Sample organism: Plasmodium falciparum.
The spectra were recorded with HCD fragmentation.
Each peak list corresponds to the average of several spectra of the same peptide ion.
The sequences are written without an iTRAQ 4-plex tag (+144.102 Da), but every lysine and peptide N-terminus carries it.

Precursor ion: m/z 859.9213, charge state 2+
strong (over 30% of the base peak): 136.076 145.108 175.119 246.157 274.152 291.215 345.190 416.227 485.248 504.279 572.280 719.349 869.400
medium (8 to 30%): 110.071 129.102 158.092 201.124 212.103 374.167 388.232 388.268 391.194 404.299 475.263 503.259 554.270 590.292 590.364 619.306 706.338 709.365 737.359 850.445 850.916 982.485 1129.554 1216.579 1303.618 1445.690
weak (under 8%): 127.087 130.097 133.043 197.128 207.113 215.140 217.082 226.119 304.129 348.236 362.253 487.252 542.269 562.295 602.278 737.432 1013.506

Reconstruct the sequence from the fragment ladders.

Neutral mass 1717.828 Da (precursor m/z 859.9213, 2+).

y series, read from the C-terminus, starting from water plus a proton (19.018):
y1 175.119: +156.101 = R
y3 391.194: +216.075 = perhaps C + L/I, or D + T, or E + S (order unknown)
y4 504.279: +113.085 = L/I
y5 619.306: +115.027 = D
y6 706.338: +87.032 = S
y7 869.400: +163.062 = Y
y8 982.485: +113.085 = L/I
y9 1129.554: +147.069 = F
y10 1216.579: +87.025 = S
y11 1303.618: +87.039 = S
y13 1445.690: +142.072 = tentatively A + A
What is left from the last y ion to MH+: 273.15 = E with the terminal +144.10

With a proton (1.007) as the starting point, the b ladder from the N-terminus reads:
b1 274.152: +273.145 = E with the terminal +144.10
b2 345.190: +71.038 = A
b3 416.227: +71.037 = A
b4 503.259: +87.032 = S
b5 590.292: +87.033 = S
b6 737.359: +147.067 = F
b7 850.445: +113.086 = L/I
b8 1013.506: +163.061 = Y

That gives EAASSFLYSDL<gap 216.075>R; these steps do not settle the rest. I and L are not distinguished.

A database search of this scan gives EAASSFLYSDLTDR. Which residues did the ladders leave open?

216.075 Da is TD, whose residues add up to 216.075.
Whole peptide: calculated 1717.828 Da, measured 1717.828.

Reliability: almost certain
Peak annotations:
ion	m/z
imm(Y)	136.076
whole tag	145.108
y1-NH3	158.092
y1	175.119
LT-H2O internal	197.128
LT internal	215.140
TD internal	217.082
a1	246.157
b1	274.152
b2	345.190
y3-NH3	374.167
a3	388.232
y3	391.194
b3	416.227
a4	475.263
b4-H2O	485.248
y4-NH3	487.252
b4	503.259
y4	504.279
a5	562.295
b5-H2O	572.280
b5	590.292
y5-NH3	602.278
y5	619.306
y6	706.338
a6	709.365
b6-H2O	719.349
b6	737.359
b7	850.445
precursor-H2O^2	850.916
y7	869.400
y8	982.485
b8	1013.506
y9	1129.554
y10	1216.579
y11	1303.618
y13	1445.690